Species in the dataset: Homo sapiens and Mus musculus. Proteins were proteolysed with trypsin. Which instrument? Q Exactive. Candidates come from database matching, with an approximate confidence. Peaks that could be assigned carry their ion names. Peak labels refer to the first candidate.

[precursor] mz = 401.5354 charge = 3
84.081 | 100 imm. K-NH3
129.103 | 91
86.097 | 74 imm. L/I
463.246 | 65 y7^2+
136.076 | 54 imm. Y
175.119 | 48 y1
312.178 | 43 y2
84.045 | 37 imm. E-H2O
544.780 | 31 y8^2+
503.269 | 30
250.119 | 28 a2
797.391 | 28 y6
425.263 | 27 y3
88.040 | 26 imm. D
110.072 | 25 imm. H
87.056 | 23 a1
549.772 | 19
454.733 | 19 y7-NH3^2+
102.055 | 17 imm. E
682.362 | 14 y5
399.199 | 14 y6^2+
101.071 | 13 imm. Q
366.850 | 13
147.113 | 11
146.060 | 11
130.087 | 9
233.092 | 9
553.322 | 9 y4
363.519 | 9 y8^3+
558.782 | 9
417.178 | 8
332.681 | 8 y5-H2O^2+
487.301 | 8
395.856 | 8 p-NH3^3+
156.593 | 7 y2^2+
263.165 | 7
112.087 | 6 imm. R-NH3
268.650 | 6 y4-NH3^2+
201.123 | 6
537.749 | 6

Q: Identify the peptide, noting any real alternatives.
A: NYKDEQLHR - 0.99